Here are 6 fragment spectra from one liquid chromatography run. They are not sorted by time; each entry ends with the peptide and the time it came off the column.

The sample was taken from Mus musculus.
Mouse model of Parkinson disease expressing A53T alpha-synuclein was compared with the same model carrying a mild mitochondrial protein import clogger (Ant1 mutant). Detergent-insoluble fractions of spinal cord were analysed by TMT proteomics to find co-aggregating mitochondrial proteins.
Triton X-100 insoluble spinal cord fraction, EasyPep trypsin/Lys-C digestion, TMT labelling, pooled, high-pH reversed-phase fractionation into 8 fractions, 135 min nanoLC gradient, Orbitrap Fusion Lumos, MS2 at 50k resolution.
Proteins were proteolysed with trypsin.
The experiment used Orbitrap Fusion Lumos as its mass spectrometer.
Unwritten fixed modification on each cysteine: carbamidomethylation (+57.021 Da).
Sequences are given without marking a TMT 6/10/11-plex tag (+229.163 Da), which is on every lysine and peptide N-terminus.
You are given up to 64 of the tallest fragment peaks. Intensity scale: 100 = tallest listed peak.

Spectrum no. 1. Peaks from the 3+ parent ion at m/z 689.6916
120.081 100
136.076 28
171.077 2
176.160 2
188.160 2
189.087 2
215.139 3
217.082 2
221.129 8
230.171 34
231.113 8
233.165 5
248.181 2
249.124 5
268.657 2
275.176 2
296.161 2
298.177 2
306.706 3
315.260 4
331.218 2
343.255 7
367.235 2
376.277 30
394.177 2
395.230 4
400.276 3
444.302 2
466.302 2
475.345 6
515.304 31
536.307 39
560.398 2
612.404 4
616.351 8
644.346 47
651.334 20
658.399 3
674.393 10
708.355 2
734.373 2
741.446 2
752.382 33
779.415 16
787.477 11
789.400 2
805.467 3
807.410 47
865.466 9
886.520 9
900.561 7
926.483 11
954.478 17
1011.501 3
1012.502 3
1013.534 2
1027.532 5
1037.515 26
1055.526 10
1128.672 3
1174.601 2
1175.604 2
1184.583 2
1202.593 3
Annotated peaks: {"imm F": 120.081, "imm Y": 136.076, "internal TD-CO": 189.087, "internal IT": 215.139, "internal TD": 217.082, "internal FT-CO": 221.129, "whole tag": 230.171, "internal FT-H2O": 231.113, "internal FT": 249.124, "y2++": 268.657, "a1": 315.260, "b1": 343.255, "y1": 376.277, "b2": 400.276, "b3": 515.304, "y2": 536.307, "a4": 616.351, "b4": 644.346, "y3": 651.334, "y4-H2O": 734.373, "y4": 752.382, "a5": 779.415, "b5-H2O": 789.400, "b5": 807.410, "y5": 865.466, "a6": 926.483, "b6": 954.478, "a7": 1027.532, "b7-H2O": 1037.515, "b7": 1055.526, "a8": 1174.601, "a8 isotope": 1175.604, "b8-H2O": 1184.583, "b8": 1202.593}
Leading candidate: IGDEYFTFITDCK 0.99
Further peaks fit a co-eluting peptide: TLTELILDAQEHVK/3 at m/z 690.08, with b2 444.302, y2 475.345, y3 612.404, b4 674.393, y4 741.446, b5 787.477, b6 900.561, b8 1128.672
Eluted at 117.3 min

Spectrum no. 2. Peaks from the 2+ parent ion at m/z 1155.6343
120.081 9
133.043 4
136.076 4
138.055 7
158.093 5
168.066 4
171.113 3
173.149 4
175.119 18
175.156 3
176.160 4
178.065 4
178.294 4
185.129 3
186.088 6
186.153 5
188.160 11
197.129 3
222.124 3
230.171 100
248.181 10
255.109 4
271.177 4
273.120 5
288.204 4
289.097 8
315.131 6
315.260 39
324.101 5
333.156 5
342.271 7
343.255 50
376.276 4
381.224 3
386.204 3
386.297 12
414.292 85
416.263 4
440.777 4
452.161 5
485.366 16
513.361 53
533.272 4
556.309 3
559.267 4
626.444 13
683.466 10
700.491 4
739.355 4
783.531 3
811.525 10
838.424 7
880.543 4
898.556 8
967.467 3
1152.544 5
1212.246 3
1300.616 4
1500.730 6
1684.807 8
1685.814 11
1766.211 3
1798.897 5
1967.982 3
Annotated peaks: {"imm F": 120.081, "imm C(cam)": 133.043, "imm Y": 136.076, "y1-NH3": 158.093, "internal AV": 171.113, "y1": 175.119, "internal GQ": 186.088, "whole tag": 230.171, "internal GQS-H2O": 255.109, "y2-NH3": 271.177, "internal GQS": 273.120, "y2": 288.204, "internal CQ": 289.097, "internal GQE": 315.131, "a1": 315.260, "internal YC": 324.101, "internal FGQ": 333.156, "b1": 343.255, "internal IGQS": 386.204, "a2": 386.297, "b2": 414.292, "y3": 416.263, "internal YCQ": 452.161, "a3": 485.366, "b3": 513.361, "y4-NH3": 559.267, "b4": 626.444, "b5": 683.466, "y5": 739.355, "a6": 783.531, "b6": 811.525, "y6": 838.424, "b7-H2O": 880.543, "b7": 898.556, "y7": 967.467, "y9": 1152.544, "y14": 1684.807, "y14 isotope": 1685.814}
Leading candidate: IAVIGQSLFGQEVYCQLR 0.99
Eluted at 118.4 min

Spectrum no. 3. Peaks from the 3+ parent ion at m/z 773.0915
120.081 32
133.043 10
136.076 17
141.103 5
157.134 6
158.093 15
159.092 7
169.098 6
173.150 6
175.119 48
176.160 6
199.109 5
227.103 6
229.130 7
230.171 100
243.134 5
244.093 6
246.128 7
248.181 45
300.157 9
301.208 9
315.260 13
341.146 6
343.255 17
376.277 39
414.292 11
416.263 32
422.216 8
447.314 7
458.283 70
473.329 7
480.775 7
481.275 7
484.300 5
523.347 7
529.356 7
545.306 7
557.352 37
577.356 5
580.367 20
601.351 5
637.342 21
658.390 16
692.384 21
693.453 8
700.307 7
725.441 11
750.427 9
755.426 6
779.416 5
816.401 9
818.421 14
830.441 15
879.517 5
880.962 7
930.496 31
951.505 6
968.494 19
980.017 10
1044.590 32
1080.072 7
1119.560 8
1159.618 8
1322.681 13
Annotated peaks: {"imm C(cam)": 133.043, "imm Y": 136.076, "internal PA-CO": 141.103, "y1-NH3": 158.093, "internal PA": 169.098, "y1": 175.119, "y2-NH3": 229.130, "whole tag": 230.171, "internal LE": 243.134, "internal LEG": 300.157, "a1": 315.260, "b1": 343.255, "y4": 416.263, "b2": 458.283, "a3": 529.356, "y5": 545.306, "b3": 557.352, "b9++": 637.342, "y6": 658.390, "b5": 725.441, "b11++": 750.427, "y7": 818.421, "b12++": 830.441, "y15++": 880.962, "y16++": 930.496, "b14++": 951.505, "b15++": 980.017, "y9": 1044.590, "y10": 1159.618, "y11": 1322.681}
Leading candidate: IDVPANRYDLLCLEGLAR 0.99
Further peaks fit a co-eluting peptide: ALYDFEPENEGELGFK/3 at m/z 772.73, with y1 376.277, b2 414.292, y2 523.347, b3 577.356, y3 580.367, b4 692.384, y4 693.453, y6 879.517, b6 968.494
Eluted at 111.4 min

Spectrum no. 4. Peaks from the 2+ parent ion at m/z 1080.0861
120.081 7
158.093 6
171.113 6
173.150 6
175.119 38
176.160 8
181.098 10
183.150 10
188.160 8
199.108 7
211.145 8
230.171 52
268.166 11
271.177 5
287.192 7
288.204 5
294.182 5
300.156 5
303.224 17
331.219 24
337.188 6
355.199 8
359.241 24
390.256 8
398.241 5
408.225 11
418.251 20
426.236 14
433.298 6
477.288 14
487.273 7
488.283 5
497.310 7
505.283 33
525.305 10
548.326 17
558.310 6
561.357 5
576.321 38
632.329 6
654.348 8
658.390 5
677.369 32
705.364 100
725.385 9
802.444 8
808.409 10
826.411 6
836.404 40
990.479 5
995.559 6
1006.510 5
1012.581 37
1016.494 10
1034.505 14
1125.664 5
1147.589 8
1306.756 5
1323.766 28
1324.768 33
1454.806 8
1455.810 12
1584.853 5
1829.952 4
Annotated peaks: {"y1-NH3": 158.093, "internal LG": 171.113, "y1": 175.119, "internal PT-H2O": 181.098, "internal IP-CO": 183.150, "internal PT": 199.108, "internal IP": 211.145, "whole tag": 230.171, "internal PLG": 268.166, "y2-NH3": 271.177, "y2": 288.204, "internal AVE": 300.156, "a1": 303.224, "b1": 331.219, "internal PLGS": 355.199, "y3": 359.241, "a2": 390.256, "b2": 418.251, "internal PLGSA": 426.236, "a3": 477.288, "b3-H2O": 487.273, "y4": 488.283, "b3": 505.283, "internal PLGSAV": 525.305, "a4": 548.326, "b4-H2O": 558.310, "b4": 576.321, "y6": 658.390, "a5": 677.369, "b5": 705.364, "y8": 802.444, "a6": 808.409, "b6": 836.404, "y10-NH3": 995.559, "a8": 1006.510, "y10": 1012.581, "b8-H2O": 1016.494, "b8": 1034.505, "y11": 1125.664, "b9": 1147.589, "y13": 1323.766, "y13 isotope": 1324.768, "y14": 1454.806, "y14 isotope": 1455.810}
Leading candidate: TSSAEMPTIPLGSAVEAIR 0.99
Eluted at 106.9 min

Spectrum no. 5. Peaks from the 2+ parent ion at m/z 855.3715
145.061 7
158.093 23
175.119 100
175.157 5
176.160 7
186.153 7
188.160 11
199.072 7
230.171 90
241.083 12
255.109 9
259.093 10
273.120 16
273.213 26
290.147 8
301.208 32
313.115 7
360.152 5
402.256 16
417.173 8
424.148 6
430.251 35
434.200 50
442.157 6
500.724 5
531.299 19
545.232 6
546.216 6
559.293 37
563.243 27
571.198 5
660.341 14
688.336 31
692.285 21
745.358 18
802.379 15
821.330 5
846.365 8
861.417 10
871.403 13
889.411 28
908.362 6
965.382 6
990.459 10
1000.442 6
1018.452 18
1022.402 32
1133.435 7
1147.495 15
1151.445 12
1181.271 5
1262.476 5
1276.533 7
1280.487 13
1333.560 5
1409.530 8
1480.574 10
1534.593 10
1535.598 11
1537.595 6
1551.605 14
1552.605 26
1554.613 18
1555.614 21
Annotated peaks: {"internal GS": 145.061, "y1-NH3": 158.093, "y1": 175.119, "whole tag": 230.171, "internal EE-H2O": 241.083, "internal EE": 259.093, "y2-NH3": 273.120, "a1": 273.213, "y2": 290.147, "b1": 301.208, "y3-NH3": 360.152, "a2": 402.256, "y4-NH3": 417.173, "b2": 430.251, "y4": 434.200, "a3": 531.299, "y5-H2O": 545.232, "y5-NH3": 546.216, "b3": 559.293, "y5": 563.243, "a4": 660.341, "b4": 688.336, "y6": 692.285, "b5": 745.358, "b6": 802.379, "y7": 821.330, "p-H2O++": 846.365, "a7": 861.417, "b7-H2O": 871.403, "b7": 889.411, "y8": 908.362, "y9": 965.382, "a8": 990.459, "b8-H2O": 1000.442, "b8": 1018.452, "y10": 1022.402, "y11-H2O": 1133.435, "b9": 1147.495, "y11": 1151.445, "y12-H2O": 1262.476, "b10": 1276.533, "y12": 1280.487, "b11": 1333.560, "y13": 1409.530}
Leading candidate: AEEEGGSEEEGSDR 0.99
Eluted at 14.5 min

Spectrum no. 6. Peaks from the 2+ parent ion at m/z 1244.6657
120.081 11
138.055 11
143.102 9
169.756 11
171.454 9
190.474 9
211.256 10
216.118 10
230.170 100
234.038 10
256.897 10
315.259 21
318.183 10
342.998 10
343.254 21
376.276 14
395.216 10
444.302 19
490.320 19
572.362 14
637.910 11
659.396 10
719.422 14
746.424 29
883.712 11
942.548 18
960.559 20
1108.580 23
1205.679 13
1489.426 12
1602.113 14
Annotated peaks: {"imm F": 120.081, "whole tag": 230.170, "a1": 315.259, "b1": 343.254, "y1": 376.276, "b2": 444.302, "y2": 490.320, "b3": 572.362, "b4": 659.396, "y5": 719.422, "b5": 746.424, "b7-H2O": 942.548, "b7": 960.559, "y8": 1108.580}
Leading candidate: ITQSSLTICFPEYTGANK 0.99
Eluted at 108.9 min